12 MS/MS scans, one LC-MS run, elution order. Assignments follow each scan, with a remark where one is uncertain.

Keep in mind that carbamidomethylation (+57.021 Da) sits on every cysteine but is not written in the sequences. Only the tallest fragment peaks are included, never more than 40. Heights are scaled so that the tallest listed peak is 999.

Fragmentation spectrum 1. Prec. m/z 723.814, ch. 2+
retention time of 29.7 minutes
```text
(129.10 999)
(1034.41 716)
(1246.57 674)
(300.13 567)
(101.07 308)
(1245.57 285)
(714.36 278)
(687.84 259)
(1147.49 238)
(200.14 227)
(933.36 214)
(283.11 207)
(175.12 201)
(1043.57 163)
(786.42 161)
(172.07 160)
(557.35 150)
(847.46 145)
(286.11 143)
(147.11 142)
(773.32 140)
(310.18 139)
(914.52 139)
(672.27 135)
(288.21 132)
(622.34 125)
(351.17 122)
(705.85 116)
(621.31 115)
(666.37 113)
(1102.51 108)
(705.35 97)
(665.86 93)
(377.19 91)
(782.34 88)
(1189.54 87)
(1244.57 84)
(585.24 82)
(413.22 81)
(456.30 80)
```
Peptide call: GNQITCTSCDYK
Chance of being right: 99%
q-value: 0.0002 | Species: Brochothrix thermosphacta | Measured neutral mass: 1445.613 Da
Fragment assignments:
Imm-Q 101.07
y1-H2O 129.10
y1 147.11
b2 172.07
b3-NH3 283.11
b3 300.13
y2 310.18
b4 413.22
y4 585.24
y5 672.27
y6 773.32
y7 933.36
y8 1034.41
y9 1147.49

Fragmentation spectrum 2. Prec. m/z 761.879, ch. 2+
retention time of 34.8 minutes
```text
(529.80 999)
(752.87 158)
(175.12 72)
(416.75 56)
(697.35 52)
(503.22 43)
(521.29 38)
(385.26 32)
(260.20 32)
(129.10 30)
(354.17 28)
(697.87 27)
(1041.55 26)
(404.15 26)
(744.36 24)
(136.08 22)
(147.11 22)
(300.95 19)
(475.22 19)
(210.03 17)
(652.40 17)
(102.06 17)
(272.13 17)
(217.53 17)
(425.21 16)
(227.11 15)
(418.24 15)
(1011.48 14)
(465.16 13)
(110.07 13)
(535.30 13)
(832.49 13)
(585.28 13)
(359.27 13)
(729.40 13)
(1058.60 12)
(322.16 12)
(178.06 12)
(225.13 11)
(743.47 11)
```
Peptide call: EGYDPEYGARPIR
Chance of being right: 90%
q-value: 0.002 | Measured neutral mass: 1521.743 Da
Fragment assignments:
a1 102.06
Imm-Y 136.08
y1 175.12
internal-PE 227.11
y3 385.26
y7++ 416.75
b4 465.16
y9-NH3++ 521.29
y9++ 529.80
y6-NH3 652.40
y12++ 697.35
precursor-H2O++ 752.87
y7 832.49

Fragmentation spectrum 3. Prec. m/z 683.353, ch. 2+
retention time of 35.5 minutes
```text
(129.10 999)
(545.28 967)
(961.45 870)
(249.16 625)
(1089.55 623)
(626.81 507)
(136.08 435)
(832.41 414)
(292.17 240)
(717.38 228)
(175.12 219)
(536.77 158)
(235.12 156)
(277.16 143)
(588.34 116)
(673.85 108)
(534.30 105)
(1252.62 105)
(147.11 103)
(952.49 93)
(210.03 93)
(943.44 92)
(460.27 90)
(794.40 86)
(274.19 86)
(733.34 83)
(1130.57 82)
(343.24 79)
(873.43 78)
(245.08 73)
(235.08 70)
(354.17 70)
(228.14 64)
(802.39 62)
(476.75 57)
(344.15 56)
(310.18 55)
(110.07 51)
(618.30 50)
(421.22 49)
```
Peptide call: IYKEDEQWVR
Chance of being right: 99%
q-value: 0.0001 | Measured neutral mass: 1364.691 Da
Fragment assignments:
Imm-Y 136.08
y1 175.12
internal-ED 245.08
a2 249.16
y2 274.19
b2 277.16
internal-YK 292.17
internal-YKE 421.22
y3 460.27
b4 534.30
y8-NH3++ 536.77
y8++ 545.28
y4 588.34
y9-NH3++ 618.30
y9++ 626.81
y5 717.38
y6 832.41
y7-H2O 943.44
y7 961.45
y8 1089.55
y9 1252.62

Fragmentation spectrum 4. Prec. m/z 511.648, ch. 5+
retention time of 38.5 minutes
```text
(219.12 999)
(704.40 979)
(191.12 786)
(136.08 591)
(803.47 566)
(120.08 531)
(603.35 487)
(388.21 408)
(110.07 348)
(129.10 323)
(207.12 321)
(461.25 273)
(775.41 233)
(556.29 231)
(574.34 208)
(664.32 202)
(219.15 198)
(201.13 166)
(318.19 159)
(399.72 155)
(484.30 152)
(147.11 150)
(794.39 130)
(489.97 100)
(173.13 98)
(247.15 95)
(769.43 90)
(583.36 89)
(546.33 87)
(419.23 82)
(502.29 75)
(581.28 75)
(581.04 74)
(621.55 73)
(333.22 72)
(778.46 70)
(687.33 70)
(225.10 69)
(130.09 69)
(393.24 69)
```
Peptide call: AYNQHSLTEHFDPTDSHLGTQR
Chance of being right: 60%
Not ruled out: something unlisted (prob. 40%)
Measured neutral mass: 2553.204 Da
Fragment assignments:
Imm-H 110.07
Imm-F 120.08
Imm-Y 136.08
a2 207.12
y7++ 399.72
y4 461.25
y10++ 556.29
y5 574.34
y12++ 687.33
Another precursor seems to contribute: AFVTGGGVSVK/2 at m/z 511.30, with y1 147.11, b2 219.12, b3 318.19, y3 333.22, b4 419.23, y6 546.33, y7 603.35, y8 704.40, y9 803.47

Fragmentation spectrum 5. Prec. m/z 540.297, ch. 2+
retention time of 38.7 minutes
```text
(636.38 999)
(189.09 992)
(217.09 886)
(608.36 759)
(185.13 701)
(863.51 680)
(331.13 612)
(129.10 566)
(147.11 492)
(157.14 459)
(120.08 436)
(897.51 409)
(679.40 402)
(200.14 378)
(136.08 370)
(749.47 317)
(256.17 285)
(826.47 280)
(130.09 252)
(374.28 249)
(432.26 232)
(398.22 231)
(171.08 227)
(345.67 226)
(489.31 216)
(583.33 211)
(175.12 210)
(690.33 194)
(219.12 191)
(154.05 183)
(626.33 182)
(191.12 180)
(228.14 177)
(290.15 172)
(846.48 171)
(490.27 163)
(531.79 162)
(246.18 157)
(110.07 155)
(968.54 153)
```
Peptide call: SENIFDKVK
Chance of being right: 99%
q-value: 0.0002 | Species: Brochothrix thermosphacta | Measured neutral mass: 1078.579 Da
Fragment assignments:
Imm-F 120.08
y1-H2O 129.10
y1-NH3 130.09
y1 147.11
a2 189.09
internal-NI-CO 200.14
b2 217.09
internal-NI 228.14
y2 246.18
b3 331.13
y3 374.28
y7++ 432.26
y4 489.31
internal-FDKV 490.27
precursor-NH3++ 531.79
y5 636.38
y6 749.47
y7-NH3 846.48
y7 863.51

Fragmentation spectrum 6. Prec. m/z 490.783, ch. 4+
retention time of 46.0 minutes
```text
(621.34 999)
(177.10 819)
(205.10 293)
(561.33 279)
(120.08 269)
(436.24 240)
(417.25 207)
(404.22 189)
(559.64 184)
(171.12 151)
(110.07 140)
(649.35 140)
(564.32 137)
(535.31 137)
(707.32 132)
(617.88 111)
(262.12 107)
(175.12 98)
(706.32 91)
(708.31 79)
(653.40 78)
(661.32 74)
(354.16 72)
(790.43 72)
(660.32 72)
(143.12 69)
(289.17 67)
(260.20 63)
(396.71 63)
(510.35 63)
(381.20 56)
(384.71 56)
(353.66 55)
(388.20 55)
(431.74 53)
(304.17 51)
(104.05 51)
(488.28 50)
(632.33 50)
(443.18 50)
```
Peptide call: VALPGGCAIGSRPVDLHLK
Chance of being right: 90%
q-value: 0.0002 | Species: Brochothrix thermosphacta | Measured neutral mass: 1959.103 Da
Fragment assignments:
Imm-H 110.07
a2 143.12
b2 171.12
y2 260.20
internal-PGGCA 443.18
y4 510.35
y16+++ 559.64
y10++ 561.33
y11++ 617.88
y12++ 653.40
y15++ 790.43
Another precursor seems to contribute: M(ox)GHHLNINVFNR/3 at m/z 489.92, with y1 175.12, y2 289.17, y3 436.24, y4 535.31, y5 649.35, b6 706.32

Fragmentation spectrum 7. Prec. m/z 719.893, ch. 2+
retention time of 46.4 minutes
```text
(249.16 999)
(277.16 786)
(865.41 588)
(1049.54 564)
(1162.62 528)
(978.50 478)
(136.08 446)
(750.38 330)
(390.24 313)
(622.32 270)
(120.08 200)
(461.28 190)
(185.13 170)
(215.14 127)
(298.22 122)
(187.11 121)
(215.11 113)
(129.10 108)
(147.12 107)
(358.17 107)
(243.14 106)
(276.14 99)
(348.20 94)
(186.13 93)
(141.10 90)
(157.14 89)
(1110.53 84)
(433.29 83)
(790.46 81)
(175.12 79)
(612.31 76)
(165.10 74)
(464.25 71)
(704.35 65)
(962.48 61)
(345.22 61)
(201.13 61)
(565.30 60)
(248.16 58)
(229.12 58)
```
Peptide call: YILAIDQGTTSTR
Chance of being right: 50%
Not ruled out: YILALDQGTTSTR (prob. 50%)
Measured neutral mass: 1437.771 Da
Fragment assignments under the best match:
Imm-Y 136.08
internal-LA-CO 157.14
y1 175.12
internal-LA 185.13
internal-ID-CO 201.13
internal-ID 229.12
a2 249.16
b2 277.16
internal-ILA 298.22
b3 390.24
a4 433.29
b4 461.28
y4 464.25
y5 565.30
y6 622.32
y7 750.38
y8 865.41
y9 978.50
y10 1049.54
y11 1162.62

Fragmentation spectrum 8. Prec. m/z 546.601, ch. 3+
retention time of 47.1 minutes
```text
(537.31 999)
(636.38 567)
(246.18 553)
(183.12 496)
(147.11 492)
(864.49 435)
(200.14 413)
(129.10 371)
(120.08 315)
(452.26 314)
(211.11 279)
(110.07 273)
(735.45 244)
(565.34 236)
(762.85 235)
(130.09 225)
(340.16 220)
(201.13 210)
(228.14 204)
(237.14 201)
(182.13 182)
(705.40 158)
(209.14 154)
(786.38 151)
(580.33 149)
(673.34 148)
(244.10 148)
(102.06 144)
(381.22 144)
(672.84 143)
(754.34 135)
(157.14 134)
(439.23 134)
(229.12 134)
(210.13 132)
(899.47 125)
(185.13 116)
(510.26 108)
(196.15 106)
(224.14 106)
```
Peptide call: INENMHIYDFDVK
Chance of being right: 99%
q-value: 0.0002 | Species: Brochothrix thermosphacta | Measured neutral mass: 1636.781 Da
Fragment assignments:
Imm-E 102.06
Imm-H 110.07
Imm-F 120.08
y1-H2O 129.10
y1-NH3 130.09
y1 147.11
a2 200.14
b2-H2O 210.13
b2-NH3 211.11
b2 228.14
y2 246.18
b3-NH3 340.16
y12-NH3++ 754.34
y12++ 762.85
y6 786.38
y7 899.47

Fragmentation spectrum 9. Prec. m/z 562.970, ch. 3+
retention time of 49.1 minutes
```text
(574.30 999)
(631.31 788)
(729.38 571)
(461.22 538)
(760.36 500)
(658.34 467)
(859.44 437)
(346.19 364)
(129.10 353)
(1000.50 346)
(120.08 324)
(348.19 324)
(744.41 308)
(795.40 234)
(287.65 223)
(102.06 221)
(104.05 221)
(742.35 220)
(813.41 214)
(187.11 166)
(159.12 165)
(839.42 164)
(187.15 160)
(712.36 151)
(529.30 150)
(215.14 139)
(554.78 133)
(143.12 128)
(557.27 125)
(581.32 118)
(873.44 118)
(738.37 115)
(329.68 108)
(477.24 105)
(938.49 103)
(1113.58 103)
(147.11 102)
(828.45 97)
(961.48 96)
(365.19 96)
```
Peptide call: RMLQEAVDGLIDNGR
Chance of being right: 90%
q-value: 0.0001 | Species: Brochothrix thermosphacta | Measured neutral mass: 1685.888 Da
Fragment assignments:
Imm-E 102.06
Imm-M 104.05
b5++ 329.68
y3 346.19
b6++ 365.19
y4 461.22
b4 529.30
y5-NH3 557.27
y5 574.30
b5 658.34
b6-NH3 712.36
b6 729.38
y7 744.41
b7 828.45
y8 859.44
b9 1000.50
b10 1113.58
Another precursor seems to contribute: TKGFFMTLEGPEGSGK/3 at m/z 562.62, with y1 147.11, y4 348.19, y5 477.24, b5 581.32, y7 631.31, y8 760.36, b7 813.41, y9 873.44

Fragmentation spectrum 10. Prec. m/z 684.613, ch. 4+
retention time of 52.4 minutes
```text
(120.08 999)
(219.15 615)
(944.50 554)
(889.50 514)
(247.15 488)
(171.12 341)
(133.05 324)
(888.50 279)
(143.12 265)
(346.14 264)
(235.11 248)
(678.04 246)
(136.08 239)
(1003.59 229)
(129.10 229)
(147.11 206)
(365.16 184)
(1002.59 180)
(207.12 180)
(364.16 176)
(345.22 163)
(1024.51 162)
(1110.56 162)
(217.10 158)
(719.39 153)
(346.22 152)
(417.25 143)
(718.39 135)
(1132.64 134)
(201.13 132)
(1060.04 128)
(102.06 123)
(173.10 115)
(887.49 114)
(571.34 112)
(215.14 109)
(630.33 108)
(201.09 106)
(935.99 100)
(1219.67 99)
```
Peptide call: FVVAVTACPNGIAHTYMSEDALLKK
Chance of being right: 90%
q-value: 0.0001 | Measured neutral mass: 2734.423 Da
Fragment assignments:
Imm-E 102.06
Imm-F 120.08
y1-H2O 129.10
Imm-C(cam) 133.05
Imm-Y 136.08
internal-VA-CO 143.12
y1 147.11
internal-VA 171.12
internal-TA 173.10
internal-VT 201.13
a2 219.15
b2 247.15
b3 346.22
b4 417.25
y17-NH3++ 935.99
y17++ 944.50
y18++ 1024.51
y19++ 1060.04
y20++ 1110.56

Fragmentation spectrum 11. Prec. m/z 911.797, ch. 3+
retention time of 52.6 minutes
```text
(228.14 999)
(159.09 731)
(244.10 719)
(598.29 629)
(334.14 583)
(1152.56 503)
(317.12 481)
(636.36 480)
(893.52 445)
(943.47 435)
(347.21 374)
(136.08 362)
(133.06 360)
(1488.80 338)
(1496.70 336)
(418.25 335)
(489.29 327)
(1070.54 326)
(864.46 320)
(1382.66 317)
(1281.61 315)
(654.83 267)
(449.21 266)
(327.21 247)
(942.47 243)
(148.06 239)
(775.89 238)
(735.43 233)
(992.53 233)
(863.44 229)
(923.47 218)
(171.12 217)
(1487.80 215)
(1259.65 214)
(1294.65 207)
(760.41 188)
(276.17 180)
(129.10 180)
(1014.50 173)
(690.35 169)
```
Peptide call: GMLVDREEHQIANGLFYTGQLEGR
Chance of being right: 90%
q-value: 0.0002 | Species: Brochothrix thermosphacta | Measured neutral mass: 2732.369 Da
Fragment assignments:
Imm-Y 136.08
b10++ 598.29
b11++ 654.83
b12++ 690.35
y7 760.41
b14++ 775.89
y8 923.47
y9 1070.54
Another precursor seems to contribute: INVNTECQEVFAAATR/2 at m/z 911.96, with b2 228.14, y2 276.17, b3 327.21, y3 347.21, y4 418.25, y5 489.29, y6 636.36, y7 735.43, y9 992.53, y10 1152.56, y11 1281.61, y12 1382.66, y13 1496.70

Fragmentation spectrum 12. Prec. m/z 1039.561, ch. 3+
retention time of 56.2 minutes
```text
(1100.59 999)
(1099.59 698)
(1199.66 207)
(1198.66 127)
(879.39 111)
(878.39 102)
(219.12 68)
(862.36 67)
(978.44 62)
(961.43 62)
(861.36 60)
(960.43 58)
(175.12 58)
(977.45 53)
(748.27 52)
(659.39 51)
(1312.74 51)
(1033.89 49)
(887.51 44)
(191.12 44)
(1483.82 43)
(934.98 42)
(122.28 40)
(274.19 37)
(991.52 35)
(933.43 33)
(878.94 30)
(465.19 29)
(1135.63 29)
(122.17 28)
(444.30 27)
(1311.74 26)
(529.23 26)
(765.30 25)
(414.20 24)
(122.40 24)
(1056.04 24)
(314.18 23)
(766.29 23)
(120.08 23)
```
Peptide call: RIEAVTSQAAYAHDNQLIEALSTTATTLK
Chance of being right: 60%
Not ruled out: something unlisted (prob. 40%)
Measured neutral mass: 3115.661 Da
Fragment assignments:
b17++ 934.98
b18++ 991.52
precursor-NH3+++ 1033.89
b19++ 1056.04
y11 1135.63

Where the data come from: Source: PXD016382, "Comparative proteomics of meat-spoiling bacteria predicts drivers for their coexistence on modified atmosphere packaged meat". Cells lysed in 8 M urea by bead beating, reduced (DTT), alkylated (chloroacetamide), trypsin digested, desalted; nanoLC C18 50 min gradient on Q Exactive HF-X, DDA, HCD, positive mode, label-free quantification. Recorded for this sample: material: bacterial cells; medium: meat simulation medium; time: exponential growth phase. The peptides result from digestion with trypsin. Spectra were recorded on Q Exactive HF-X using HCD fragmentation.